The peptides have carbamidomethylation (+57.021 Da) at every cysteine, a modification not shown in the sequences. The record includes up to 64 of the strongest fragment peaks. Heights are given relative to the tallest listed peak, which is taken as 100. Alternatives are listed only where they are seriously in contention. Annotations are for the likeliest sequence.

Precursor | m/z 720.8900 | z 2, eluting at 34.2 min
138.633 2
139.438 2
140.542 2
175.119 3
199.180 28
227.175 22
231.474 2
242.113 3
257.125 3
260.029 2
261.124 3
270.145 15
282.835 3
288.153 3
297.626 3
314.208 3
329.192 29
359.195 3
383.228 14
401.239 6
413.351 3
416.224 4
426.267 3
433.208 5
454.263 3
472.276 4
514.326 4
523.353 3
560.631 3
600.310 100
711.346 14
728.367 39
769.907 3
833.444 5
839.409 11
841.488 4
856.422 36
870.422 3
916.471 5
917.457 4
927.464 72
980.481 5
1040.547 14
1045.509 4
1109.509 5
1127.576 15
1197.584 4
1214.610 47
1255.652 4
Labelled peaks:
m/z 175.119: y1
m/z 329.192: y3
m/z 416.224: y4
m/z 600.310: y6
m/z 728.367: y7
m/z 856.422: y8
m/z 927.464: y9
m/z 1040.547: y10
m/z 1127.576: y11
m/z 1214.610: y12
m/z 227.175: b2
m/z 314.208: b3
m/z 401.239: b4
m/z 514.326: b5
m/z 711.346: y7-NH3
m/z 1197.584: y12-NH3
m/z 383.228: b4-H2O
m/z 199.180: a2
m/z 242.113: internal SPG
m/z 257.125: internal QQ
m/z 270.145: internal LSS-H2O
m/z 288.153: internal LSS
m/z 359.195: internal SSLA
Ranking:
#1 ILSSLAQQPSSPGR (good)
PTMs: none; Chemical formula: C61H105N19O21; Calculated mass: 1439.7732 Da; Precursor error: -5.4 ppm; Matched intensity: 84%; Cleavages seen: 10 of 13; From protein: Sodium-dependent phosphate transport protein 3 (SLC17A2, O00624); Residues: 249-262; Taxon: Homo sapiens; Residues whose order the peaks leave open: P9-S10, P12-G13

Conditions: Sample origin: Homo sapiens. Fragmentation was done with HCD.